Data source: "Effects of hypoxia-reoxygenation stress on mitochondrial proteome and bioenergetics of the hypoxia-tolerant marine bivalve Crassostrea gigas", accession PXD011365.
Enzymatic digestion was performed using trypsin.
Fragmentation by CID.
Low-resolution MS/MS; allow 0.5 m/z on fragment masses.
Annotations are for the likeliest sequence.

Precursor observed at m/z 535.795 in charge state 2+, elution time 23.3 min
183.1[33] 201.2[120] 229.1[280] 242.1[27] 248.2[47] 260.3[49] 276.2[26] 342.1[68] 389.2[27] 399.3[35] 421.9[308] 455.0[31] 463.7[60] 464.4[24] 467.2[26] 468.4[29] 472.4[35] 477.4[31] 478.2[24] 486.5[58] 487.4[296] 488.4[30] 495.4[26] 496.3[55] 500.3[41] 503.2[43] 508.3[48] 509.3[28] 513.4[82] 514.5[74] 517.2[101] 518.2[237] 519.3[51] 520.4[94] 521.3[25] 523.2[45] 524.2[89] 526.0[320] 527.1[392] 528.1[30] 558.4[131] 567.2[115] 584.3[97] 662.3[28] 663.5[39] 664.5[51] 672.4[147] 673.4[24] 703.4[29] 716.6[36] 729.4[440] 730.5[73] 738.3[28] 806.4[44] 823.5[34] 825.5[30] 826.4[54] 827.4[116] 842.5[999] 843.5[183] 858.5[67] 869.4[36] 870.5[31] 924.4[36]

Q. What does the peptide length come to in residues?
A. It contains 11 residues.

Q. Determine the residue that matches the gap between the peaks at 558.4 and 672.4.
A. A difference of 114.0 is observed; it matches asparagine (N), residue mass 114.0.

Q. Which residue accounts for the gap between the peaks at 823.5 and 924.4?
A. Peak-to-peak difference 100.9; matches threonine (T), residue mass 101.0.

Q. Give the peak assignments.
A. 248.2 y2 +TK, 487.4 y5 +PAA, 558.4 y6 +A, 672.4 y7 +N, 729.4 y8 +G, 842.5 y9 +L, 421.9 y9^2+, 229.1 b2 +VE, 342.1 b3 +L, 399.3 b4 +G, 513.4 b5 +N, 584.3 b6 +A, 823.5 b9 +PAA, 924.4 b10 +T, 825.5 y9-17, 495.4 b5-18, 496.3 b5-17, 567.2 b6-17, 663.5 b7-18, 664.5 b7-17, 201.2 a2, 527.1 prec-18^2+, 488.4 y5 iso1, 673.4 y7 iso1, 730.5 y8 iso1, 843.5 y9 iso1

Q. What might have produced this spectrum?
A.
1. VELGNAPAATK [99%]

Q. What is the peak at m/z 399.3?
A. At m/z 399.3 the ion is b4, which denotes the first 4 residues (VELG), charge 1+.